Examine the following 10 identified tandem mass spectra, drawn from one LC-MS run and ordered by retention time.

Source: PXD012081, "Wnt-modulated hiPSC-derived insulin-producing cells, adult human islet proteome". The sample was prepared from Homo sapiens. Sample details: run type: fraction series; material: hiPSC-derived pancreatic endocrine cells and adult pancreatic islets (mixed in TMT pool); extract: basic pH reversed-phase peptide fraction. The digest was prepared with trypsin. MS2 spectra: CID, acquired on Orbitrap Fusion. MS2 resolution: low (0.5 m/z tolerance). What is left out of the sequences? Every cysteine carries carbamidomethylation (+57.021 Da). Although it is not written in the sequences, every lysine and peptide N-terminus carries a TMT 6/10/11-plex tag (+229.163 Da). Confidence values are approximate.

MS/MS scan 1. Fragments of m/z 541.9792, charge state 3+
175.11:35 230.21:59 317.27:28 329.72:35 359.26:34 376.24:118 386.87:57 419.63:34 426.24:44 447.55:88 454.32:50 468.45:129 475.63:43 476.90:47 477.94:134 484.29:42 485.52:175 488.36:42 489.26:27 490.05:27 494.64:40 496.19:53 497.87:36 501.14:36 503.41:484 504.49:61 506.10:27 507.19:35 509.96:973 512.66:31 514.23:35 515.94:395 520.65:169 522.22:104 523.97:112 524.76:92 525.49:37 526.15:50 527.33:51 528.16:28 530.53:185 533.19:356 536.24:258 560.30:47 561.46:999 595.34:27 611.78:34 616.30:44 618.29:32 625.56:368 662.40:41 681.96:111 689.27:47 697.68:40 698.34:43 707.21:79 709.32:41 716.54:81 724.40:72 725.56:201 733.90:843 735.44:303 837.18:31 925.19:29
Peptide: AKNYADQISR (confidence 99%)
Precursor mass error: +0.7 ppm
What each peak is: b6 2+ = 561.46; y4 = 503.41; b7 2+ = 625.56; p-H2O 3+ = 536.24; b9 2+ = 725.56; b4 2+ = 468.45; b8 2+ = 681.96; b9-H2O 2+ = 716.54; y4 isotope = 504.49; y6 = 689.27; y9 2+ = 662.40; y1 = 175.11; y5 = 618.29

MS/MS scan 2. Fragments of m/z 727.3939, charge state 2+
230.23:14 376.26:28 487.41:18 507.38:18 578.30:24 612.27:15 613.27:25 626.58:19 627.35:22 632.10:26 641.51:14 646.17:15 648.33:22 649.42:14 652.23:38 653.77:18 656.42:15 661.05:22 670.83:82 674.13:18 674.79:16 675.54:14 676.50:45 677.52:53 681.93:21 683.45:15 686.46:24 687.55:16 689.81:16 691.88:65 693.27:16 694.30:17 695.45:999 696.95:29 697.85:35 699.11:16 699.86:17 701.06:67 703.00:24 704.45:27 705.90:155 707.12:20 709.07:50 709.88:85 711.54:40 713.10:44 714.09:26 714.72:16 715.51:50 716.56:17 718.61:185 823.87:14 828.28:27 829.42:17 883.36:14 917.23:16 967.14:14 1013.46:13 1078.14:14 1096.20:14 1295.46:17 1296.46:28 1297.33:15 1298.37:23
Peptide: QEM(ox)ELAMK (confidence 90%)
Precursor mass error: +0.7 ppm
What each peak is: p-H2O 2+ = 718.61; y1 = 376.26; y3 = 578.30

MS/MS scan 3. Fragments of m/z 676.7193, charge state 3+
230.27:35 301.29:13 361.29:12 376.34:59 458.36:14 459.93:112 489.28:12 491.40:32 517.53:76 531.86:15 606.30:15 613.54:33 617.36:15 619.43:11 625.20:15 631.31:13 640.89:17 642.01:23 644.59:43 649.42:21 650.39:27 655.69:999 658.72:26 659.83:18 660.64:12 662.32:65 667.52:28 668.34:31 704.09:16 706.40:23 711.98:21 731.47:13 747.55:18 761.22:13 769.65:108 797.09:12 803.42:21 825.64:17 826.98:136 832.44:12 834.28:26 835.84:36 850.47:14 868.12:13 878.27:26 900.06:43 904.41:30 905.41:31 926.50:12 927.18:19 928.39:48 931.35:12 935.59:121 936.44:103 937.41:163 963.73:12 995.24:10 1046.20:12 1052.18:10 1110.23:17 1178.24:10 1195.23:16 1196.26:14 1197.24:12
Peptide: MQQSVYVKDDK (confidence 90%)
Precursor mass error: +1.5 ppm
What each peak is: b10 2+ = 826.98; b9 2+ = 769.65; y1 = 376.34; y6 2+ = 613.54; y2 = 491.40; y8 2+ = 706.40; b8 2+ = 711.98; b5 = 803.42

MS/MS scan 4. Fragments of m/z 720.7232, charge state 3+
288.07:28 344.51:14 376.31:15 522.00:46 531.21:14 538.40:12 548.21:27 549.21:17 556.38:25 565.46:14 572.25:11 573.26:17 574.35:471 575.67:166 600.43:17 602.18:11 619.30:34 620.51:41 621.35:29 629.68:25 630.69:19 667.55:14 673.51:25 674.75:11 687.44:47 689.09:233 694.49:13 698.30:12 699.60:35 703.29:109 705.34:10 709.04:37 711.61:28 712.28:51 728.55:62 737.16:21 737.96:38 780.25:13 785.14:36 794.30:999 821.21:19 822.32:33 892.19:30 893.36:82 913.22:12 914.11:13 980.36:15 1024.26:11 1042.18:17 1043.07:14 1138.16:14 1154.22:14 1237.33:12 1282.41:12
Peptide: VGDVQGQESESQLPTK (confidence 99%)
Precursor mass error: +0.1 ppm
What each peak is: b13 2+ = 794.30; y3 = 574.35; b15 2+ = 893.36; y4 = 687.44; b8 2+ = 522.00; b10 2+ = 629.68; b11 2+ = 673.51

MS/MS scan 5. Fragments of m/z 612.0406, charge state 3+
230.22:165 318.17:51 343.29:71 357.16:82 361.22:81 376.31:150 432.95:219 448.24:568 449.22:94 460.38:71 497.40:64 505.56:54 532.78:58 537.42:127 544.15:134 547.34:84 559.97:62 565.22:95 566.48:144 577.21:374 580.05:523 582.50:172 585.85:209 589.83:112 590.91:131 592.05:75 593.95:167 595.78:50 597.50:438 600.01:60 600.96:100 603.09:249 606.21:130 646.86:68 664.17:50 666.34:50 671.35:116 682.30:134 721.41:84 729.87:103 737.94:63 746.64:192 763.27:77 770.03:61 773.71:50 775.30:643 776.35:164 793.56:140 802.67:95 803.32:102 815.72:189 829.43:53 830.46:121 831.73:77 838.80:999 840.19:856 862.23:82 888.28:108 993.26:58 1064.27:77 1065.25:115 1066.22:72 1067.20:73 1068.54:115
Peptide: LQAEVAEMKK (confidence 90%)
Precursor mass error: -0.1 ppm
What each peak is: y3 2+ = 432.95; y9 2+ = 746.64; y6 2+ = 582.50; y1 = 376.31; y8 2+ = 682.30; p-H2O 3+ = 606.21; b4 = 671.35; b9 2+ = 729.87; b1 = 343.29; y7 2+ = 646.86; y4 2+ = 497.40; y5 2+ = 532.78

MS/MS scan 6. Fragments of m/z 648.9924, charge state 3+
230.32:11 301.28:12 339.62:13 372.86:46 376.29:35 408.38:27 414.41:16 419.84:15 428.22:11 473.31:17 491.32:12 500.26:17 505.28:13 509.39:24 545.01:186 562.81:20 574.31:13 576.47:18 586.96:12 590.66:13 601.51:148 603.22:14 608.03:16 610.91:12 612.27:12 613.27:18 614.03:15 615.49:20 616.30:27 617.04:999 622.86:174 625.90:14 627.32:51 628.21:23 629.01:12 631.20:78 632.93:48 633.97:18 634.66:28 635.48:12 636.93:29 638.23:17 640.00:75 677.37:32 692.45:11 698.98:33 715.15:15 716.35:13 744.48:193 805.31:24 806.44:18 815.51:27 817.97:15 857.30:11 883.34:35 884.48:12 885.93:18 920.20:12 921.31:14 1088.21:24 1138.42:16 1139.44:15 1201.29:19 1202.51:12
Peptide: DGQWVSDALPAAEGGSR (confidence 90%)
Precursor mass error: +0.7 ppm
What each peak is: y8 = 744.48; b8 2+ = 545.01; b9 2+ = 601.51; y8 2+ = 372.86; y4 = 376.29; b5 = 815.51

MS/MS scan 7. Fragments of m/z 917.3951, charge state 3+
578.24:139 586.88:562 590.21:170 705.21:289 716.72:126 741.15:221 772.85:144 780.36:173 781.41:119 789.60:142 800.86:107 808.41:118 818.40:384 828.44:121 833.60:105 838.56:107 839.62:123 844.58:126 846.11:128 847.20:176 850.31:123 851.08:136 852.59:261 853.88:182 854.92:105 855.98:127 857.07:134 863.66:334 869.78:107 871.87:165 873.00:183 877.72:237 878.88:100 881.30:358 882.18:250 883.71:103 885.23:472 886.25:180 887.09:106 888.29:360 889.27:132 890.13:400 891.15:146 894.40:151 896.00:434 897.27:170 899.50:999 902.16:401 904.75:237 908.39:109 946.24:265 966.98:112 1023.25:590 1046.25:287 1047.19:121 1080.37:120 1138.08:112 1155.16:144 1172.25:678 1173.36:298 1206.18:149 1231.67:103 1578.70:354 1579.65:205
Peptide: NSFYM(ox)GTCQDEPEQLDDWNR (confidence 99%)
Precursor mass error: +1.7 ppm
What each peak is: y9 = 1172.25; b15 2+ = 1023.25; y9 2+ = 586.88; y6 = 818.40; b5 = 888.29; b11 = 1578.70; y9 isotope = 1173.36; y5 = 705.21; b7 = 1046.25; y7 = 946.24; y13 2+ = 852.59; b4 = 741.15; b11 isotope = 1579.65; y4 = 590.21; b8 = 1206.18; y12 2+ = 772.85; b11 2+ = 789.60; b3 = 578.24; b5 isotope = 889.27; b7 isotope = 1047.19; b14 2+ = 966.98; b12 2+ = 838.56; b18 2+ = 1231.67

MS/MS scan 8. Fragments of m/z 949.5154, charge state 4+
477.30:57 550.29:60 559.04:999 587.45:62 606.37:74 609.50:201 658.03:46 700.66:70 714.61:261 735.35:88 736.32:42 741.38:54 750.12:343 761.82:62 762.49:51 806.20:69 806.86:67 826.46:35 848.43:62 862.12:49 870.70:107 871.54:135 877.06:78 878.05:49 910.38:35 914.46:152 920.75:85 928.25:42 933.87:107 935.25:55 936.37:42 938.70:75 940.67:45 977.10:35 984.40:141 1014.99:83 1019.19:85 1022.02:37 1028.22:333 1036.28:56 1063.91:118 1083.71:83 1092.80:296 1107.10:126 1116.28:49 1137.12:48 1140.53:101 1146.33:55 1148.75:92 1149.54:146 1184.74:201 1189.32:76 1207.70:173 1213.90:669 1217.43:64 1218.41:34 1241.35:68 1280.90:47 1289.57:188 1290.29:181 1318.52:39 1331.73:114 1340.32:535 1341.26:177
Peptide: ENKGNDTPLALESTNTEKETSLEETK (confidence 99%)
Precursor mass error: +2.1 ppm
What each peak is: b6 2+ = 559.04; y20 2+ = 1340.32; b10 2+ = 750.12; y14 2+ = 1028.22; y15 2+ = 1092.80; b9 2+ = 714.61; b7 2+ = 609.50; y17 2+ = 1184.74; y19 2+ = 1289.57; b13 2+ = 914.46; y16 2+ = 1149.54; y13 2+ or b5-NH3 = 984.40; b24 3+ = 1107.10; y4 = 735.35; b19 3+ = 920.75; y14-H2O 2+ = 1019.19; y15-H2O 2+ = 1083.71; y11 2+ = 877.06; y3 = 606.37; y18 2+ = 1241.35; y5 = 848.43; y2 = 477.30; b17 2+ = 1137.12; b8 2+ = 658.03; y4 isotope = 736.32; b15 2+ = 1022.02

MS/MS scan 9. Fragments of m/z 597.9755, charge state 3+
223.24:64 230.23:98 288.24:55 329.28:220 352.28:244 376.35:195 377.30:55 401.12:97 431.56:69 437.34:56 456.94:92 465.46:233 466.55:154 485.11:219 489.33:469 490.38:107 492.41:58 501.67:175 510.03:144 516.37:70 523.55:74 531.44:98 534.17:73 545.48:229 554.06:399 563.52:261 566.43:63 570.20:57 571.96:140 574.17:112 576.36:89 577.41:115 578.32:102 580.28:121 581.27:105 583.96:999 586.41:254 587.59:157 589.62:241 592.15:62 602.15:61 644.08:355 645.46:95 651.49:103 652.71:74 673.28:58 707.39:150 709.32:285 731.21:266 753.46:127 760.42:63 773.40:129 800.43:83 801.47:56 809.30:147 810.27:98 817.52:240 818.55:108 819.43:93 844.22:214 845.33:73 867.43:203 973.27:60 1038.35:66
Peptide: GNLMDTSAEQDLIR (confidence 90%)
Precursor mass error: +0.6 ppm
What each peak is: y5 = 644.08; b13 2+ = 809.30; y6 = 773.40; y10 2+ = 574.17; b2 or y3 = 401.12; b4 = 645.46; b13-H2O 2+ = 800.43; y4 = 516.37; b5 = 760.42; p-H2O 3+ = 592.15; y2 = 288.24

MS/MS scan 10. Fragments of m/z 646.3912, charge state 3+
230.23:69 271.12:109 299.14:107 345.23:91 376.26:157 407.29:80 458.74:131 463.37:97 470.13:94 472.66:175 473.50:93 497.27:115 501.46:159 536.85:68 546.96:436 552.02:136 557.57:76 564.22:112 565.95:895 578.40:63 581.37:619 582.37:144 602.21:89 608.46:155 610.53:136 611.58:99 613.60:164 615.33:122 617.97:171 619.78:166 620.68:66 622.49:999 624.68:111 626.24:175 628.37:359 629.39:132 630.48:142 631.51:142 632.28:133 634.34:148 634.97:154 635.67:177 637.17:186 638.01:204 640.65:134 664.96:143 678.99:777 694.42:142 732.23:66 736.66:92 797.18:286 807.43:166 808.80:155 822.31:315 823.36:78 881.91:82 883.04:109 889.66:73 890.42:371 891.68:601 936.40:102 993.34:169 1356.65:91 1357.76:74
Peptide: DKNQGELIPPVLR (confidence 99%)
Precursor mass error: +0.3 ppm
What each peak is: b7 2+ = 622.49; b6 2+ = 565.95; b8 2+ = 678.99; y5 = 581.37; y12 2+ = 797.18; b4 2+ = 472.66; y9 = 993.34; y7 = 807.43; b5 2+ = 501.46; y5 isotope = 582.37; y6 = 694.42; p-H2O 3+ = 640.65; y9 2+ = 497.27; y5-NH3 = 564.22; y2-NH3 = 271.12; y8 = 936.40; b8 = 1356.65; b1 = 345.23; b12 2+ = 881.91; b8 isotope = 1357.76